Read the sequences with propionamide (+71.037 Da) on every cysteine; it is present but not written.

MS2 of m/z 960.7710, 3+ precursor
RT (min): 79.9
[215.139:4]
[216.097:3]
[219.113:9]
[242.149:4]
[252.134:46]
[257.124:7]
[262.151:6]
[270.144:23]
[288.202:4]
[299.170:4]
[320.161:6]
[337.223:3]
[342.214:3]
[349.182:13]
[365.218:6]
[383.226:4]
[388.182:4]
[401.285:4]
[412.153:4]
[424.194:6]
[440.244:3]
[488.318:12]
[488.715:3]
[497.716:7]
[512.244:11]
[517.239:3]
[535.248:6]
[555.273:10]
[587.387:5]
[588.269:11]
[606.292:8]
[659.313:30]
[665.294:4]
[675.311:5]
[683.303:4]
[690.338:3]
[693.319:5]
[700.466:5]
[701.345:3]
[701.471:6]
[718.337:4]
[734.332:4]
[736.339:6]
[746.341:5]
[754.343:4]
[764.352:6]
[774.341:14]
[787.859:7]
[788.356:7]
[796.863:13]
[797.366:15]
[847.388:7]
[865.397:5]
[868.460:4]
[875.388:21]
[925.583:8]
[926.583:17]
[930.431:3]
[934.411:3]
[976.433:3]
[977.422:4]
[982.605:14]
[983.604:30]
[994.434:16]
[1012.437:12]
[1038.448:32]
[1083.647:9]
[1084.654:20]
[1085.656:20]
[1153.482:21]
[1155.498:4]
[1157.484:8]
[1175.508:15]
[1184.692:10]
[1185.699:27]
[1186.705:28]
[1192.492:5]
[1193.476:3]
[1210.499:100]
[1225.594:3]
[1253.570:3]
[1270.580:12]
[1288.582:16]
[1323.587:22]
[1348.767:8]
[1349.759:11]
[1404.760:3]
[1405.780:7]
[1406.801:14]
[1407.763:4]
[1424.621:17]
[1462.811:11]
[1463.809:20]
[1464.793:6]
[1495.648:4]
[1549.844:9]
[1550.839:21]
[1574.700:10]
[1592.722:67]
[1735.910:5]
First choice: AFTSQASATM[+15.9949]YLPATIGDYTDFYSSR
Estimated confidence: firm, 99%
Not ruled out: none close
Formula: C128H186N30O44S; Monoisotopic mass: 2879.2960 Da; Share of listed intensity explained: 60%; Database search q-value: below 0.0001; From protein: Fumarylacetoacetase (FAH, A5PKH3); Position in protein: 106-131; Species: Bos taurus
Peak labels:
215.139 TI internal
216.097 SQ internal
219.113 b2
252.134 PAT-H2O internal
262.151 y2
270.144 PAT internal
320.161 b3
349.182 y3
383.226 LPAT internal
388.182 TSQA internal
412.153 TM[+15.9949]Y internal
512.244 y4
517.239 b5-H2O
535.248 b5
555.273 PATIGD internal
588.269 b6-H2O
606.292 b6
659.313 y5
675.311 b7-H2O
693.319 b7
746.341 b8-H2O
764.352 b8
774.341 y6
787.859 y14-H2O^2+
788.356 y14-NH3^2+
796.863 y14^2+
797.366 y14^2+ M+1
847.388 b9-H2O
865.397 b9
875.388 y7
994.434 b10-H2O
1012.437 b10
1038.448 y8
1153.482 y9
1157.484 b11-H2O
1175.508 b11
1192.492 y10-H2O
1193.476 y10-NH3
1210.499 y10
1270.580 b12-H2O
1288.582 b12
1323.587 y11
1424.621 y12
1495.648 y13
1574.700 y14-H2O
1592.722 y14

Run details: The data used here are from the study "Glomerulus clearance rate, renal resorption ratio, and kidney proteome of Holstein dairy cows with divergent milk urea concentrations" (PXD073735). This sample is of Bos taurus origin. The sample: strain: German Holstein; material: kidney cortex and medulla; medium: total mixed ration, 15% crude protein. Enzyme: trypsin. MS instrument: Q Exactive HF.